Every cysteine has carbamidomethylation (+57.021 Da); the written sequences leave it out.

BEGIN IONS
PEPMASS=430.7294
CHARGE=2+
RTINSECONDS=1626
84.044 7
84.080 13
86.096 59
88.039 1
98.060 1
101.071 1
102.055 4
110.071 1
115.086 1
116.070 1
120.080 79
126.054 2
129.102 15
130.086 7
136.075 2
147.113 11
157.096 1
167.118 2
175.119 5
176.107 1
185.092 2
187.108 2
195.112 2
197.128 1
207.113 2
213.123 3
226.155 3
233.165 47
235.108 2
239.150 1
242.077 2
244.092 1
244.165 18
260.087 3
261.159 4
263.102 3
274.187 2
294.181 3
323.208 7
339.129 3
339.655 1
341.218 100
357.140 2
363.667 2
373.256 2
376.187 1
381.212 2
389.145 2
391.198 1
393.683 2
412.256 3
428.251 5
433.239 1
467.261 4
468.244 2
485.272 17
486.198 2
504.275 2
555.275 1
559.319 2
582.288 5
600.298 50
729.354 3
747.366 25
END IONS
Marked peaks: 147.113 [y1 +K]; 244.165 [y2 +P]; 341.218 [y3 +P]; 428.251 [y4 +S]; 485.272 [y5 +G]; 600.298 [y6 +D]; 747.366 [y7 +F]; 261.159 [b2 +LF]; 376.187 [b3 +D]; 129.102 [y1-H2O]; 130.086 [y1-NH3]; 226.155 [y2-H2O]; 323.208 [y3-H2O]; 467.261 [y5-H2O]; 468.244 [y5-NH3]; 582.288 [y6-H2O]; 729.354 [y7-H2O]; 233.165 [a2]; 157.096 [SP-CO internal]; 167.118 [PP-CO internal]; 185.092 [SP internal]; 195.112 [PP internal]; 235.108 [FD-CO internal]; 242.077 [DGS-H2O internal]; 260.087 [DGS internal]; 263.102 [FD internal]; 357.140 [DGSP internal]; 84.080 [Imm-K-NH3]; 86.096 [Imm-L/I]; 88.039 [Imm-D]; 120.080 [Imm-F]
Leading candidate: LFDGSPPK
Certainty: 99%
Error: +0.3 ppm; Matched intensity: 88%; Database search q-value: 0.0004; Organism: Pisum sativum; Observed mass: 859.444 Da; Residues whose order the peaks leave open: none

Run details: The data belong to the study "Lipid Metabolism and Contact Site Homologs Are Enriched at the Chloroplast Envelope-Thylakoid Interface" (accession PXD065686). The sample derives from Lathyrus oleraceus. Recorded for this sample: material: chloroplast membrane fraction; extract: sucrose gradient membrane fraction, in-gel tryptic digest. Digest: trypsin. The experiment used Orbitrap Eclipse as its mass spectrometer.